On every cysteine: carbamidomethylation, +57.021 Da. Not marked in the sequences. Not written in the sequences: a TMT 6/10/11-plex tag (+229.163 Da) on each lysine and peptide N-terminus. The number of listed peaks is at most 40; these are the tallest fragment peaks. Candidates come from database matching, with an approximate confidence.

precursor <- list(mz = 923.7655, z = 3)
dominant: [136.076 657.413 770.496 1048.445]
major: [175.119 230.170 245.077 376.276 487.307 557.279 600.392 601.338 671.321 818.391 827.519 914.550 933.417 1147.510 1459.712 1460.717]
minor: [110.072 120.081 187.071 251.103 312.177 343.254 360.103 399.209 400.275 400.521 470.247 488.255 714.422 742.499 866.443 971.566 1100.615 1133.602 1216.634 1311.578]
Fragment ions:
136.076: Imm-Y
657.413: b5
1048.445: y9
770.496: b6
230.170: intact tag
175.119: y1
933.417: y8
827.519: b7
818.391: y7
1460.717: b13 M+1
600.392: b4
1147.510: y10
487.307: b3
1459.712: b13
914.550: b8
671.321: y6
557.279: y5
245.077: ED internal
742.499: a6
399.209: y3
360.103: DED internal
110.072: Imm-H
120.081: Imm-F
343.254: b1
187.071: GE internal
470.247: y4
1100.615: b10
400.275: b2
312.177: y2
971.566: b9
Suggested sequence: IGSLGLGSGEDEDYVDDFNSASHR
Probability: 0.99
Modified residues: only the fixed ones; Bond coverage: 21 of 23; Taxon: Rattus norvegicus; Neutral mass: 2768.275 Da; Order not shown by the fragments: D11-D13

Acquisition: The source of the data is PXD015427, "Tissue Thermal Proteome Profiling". Sample origin: Rattus norvegicus. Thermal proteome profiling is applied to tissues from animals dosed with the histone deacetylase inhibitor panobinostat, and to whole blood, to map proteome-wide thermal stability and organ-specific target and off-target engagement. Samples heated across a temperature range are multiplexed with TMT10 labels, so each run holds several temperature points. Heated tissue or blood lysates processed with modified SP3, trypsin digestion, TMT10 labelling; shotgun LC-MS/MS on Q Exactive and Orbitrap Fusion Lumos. The digest was prepared with trypsin. MS/MS fragmentation: HCD.